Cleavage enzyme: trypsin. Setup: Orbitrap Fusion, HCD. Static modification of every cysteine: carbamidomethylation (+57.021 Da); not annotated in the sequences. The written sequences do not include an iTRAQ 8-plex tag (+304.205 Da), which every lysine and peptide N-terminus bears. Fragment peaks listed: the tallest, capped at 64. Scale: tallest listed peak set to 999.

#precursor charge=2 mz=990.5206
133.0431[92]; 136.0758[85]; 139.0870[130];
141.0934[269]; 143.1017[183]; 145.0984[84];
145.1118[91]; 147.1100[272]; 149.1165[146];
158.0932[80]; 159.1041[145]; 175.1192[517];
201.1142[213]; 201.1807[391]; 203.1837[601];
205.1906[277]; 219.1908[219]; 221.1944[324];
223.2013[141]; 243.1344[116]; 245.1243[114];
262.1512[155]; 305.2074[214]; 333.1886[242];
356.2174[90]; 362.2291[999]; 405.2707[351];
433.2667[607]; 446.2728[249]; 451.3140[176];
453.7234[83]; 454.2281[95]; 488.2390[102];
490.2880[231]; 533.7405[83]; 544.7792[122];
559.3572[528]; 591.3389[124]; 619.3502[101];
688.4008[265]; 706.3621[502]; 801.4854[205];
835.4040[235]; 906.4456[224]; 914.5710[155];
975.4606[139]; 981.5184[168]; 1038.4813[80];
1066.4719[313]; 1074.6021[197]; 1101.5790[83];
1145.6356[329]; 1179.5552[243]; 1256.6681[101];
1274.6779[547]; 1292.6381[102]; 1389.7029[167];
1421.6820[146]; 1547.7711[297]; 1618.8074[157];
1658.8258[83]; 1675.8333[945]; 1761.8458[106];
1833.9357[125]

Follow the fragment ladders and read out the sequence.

The precursor at m/z 990.5206, charge 2+, has a neutral mass of 1979.027 Da.

Take water plus a proton (19.018) as the start and read the y series from the C-terminus:
y1 175.1192: +156.1014 = R
y2 262.1512: +87.0320 = S
y3 333.1886: +71.0374 = A
y4 446.2728: +113.0842 = L/I
y5 559.3572: +113.0844 = L/I
y6 688.4008: +129.0436 = E
y7 801.4854: +113.0846 = L/I
y8 914.5710: +113.0856 = L/I
y9 1074.6021: +160.0311 = C(+57.02)
y10 1145.6356: +71.0335 = A
y11 1274.6779: +129.0423 = E
y12 1389.7029: +115.0250 = D
y14 1547.7711: +158.0682 = a gap (could be A + S, or G + T, in either order)
y15 1618.8074: +71.0363 = A
Step from the last y ion to MH+: 361.23 = G with the terminal +304.21

b ladder, read from the N-terminal end, beginning with a proton (1.007):
b1 362.2291: +361.2218 = G with the terminal +304.21
b2 433.2667: +71.0376 = A
b3 490.2880: +57.0213 = G
b4 591.3389: +101.0509 = T
b5 706.3621: +115.0232 = D
b6 835.4040: +129.0419 = E
b7 906.4456: +71.0416 = A
b8 1066.4719: +160.0263 = C(+57.02)
b9 1179.5552: +113.0833 = L/I
b10 1292.6381: +113.0829 = L/I
b11 1421.6820: +129.0439 = E

For the matched peptide, GAGTDEACLIEILASR, the calculated mass is 1979.030 Da. These steps cannot tell L from I.

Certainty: very high
Peak identities:
Imm-C(cam)	133.04
y1-NH3	158.09
y1	175.12
int IE	243.13
y2-NH3	245.12
y2	262.15
y3	333.19
int LIE	356.22
b1	362.23
a2	405.27
b2	433.27
y4	446.27
b3	490.29
y5	559.36
b4	591.34
y6	688.40
b5	706.36
y7	801.49
b6	835.40
b7	906.45
y8	914.57
precursor-H2O++	981.52
a8	1038.48
b8	1066.47
y9	1074.60
y10	1145.64
b9	1179.56
y11-H2O	1256.67
y11	1274.68
b10	1292.64
y12	1389.70
b11	1421.68
y14	1547.77
y15	1618.81